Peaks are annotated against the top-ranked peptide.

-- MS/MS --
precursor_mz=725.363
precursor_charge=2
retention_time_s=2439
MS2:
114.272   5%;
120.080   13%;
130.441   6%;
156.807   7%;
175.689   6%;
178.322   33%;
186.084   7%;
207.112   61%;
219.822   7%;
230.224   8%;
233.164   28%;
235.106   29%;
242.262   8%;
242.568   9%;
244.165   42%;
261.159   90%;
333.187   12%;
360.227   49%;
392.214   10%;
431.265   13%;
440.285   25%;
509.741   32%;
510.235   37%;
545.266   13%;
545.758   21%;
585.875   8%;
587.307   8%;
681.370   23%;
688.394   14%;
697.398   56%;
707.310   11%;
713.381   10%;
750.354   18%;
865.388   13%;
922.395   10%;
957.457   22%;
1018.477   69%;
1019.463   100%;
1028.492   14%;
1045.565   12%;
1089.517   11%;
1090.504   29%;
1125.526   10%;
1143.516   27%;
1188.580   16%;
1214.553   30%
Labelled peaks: y8 (750.354), y9 +N[Deamidated] (865.388), y11 +PG (1019.463), y11++ (510.235), y12 +A (1090.504), y12++ (545.758), b2 +IF (261.159), b3 +V (360.227), b4 +A (431.265), a2 (233.164), F immonium (120.080)
Hits:
1) IFVAPGN[Deamidated]GGTTTGEK (prob. 90%)
Modifications: deamidation on N7 | Intensity explained: 38% | Backbone bonds with an ion: 5 of 14 | From protein: Aminoimidazole ribonucleotide synthetase (FGENESH: predicted gene_5.449, A0A0K3CDP7) | Neutral mass: 1448.711 Da

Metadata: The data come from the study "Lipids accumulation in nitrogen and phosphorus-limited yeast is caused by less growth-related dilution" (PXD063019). The study's record names Yarrowia lipolytica and Rhodotorula toruloides. The sample: strain: IFO0880; material: cells; method: label-free data-dependent acquisition, Orbitrap Fusion Lumos. Digestion was done with trypsin. Which fragmentation method? HCD.